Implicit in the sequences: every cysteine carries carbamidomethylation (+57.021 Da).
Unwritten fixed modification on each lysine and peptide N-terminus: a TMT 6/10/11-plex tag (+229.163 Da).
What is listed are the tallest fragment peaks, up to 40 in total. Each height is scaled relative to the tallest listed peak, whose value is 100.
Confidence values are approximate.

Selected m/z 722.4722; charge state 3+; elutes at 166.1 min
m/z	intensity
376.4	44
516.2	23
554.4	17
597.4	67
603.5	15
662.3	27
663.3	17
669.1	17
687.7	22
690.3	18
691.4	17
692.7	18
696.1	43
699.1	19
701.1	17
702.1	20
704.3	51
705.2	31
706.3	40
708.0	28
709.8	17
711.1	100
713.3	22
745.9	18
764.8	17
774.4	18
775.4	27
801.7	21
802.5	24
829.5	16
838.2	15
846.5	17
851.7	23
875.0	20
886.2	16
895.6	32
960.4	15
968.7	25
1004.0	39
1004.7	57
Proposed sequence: AYVVLGQFLVLKK
Certainty: almost certain, 99%
Other contenders: none
Modifications: only the fixed ones; Elemental formula: C97[13C]12H180N19[15N]3O22; Monoisotopic mass: 2164.3956 Da; Precursor mass error: -0.4 ppm; Matched intensity: 28%; Backbone bonds with an ion: 7 of 12; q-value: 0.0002; Protein's organism: Homo sapiens; Measured neutral mass: 2164.395 Da
Fragment assignments: 376.4 is y1 | 554.4 is b8(2+) | 603.5 is y6(2+) | 662.3 is b4 | 696.1 is y8(2+) | 708.0 is b11-H2O(2+) | 775.4 is b5 | 829.5 is y3-NH3 | 846.5 is y3 | 851.7 is y11(2+) | 895.6 is b12(2+) | 960.4 is b7

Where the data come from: Biological source: Homo sapiens. Recorded for this sample: material: cells; health: high grade serous ovarian cancer; extract: acetyl-lysine peptide enrichment (acetylome); multiplexed conditions: cell line pairs (platinum-sensitive and resistant), carboplatin 8 h, 24 h or vehicle, plus bridge channel. The digestion used trypsin. The mass spectrometer used was Orbitrap Fusion, with CID as the fragmentation method. Fragment tolerance: 0.5 m/z.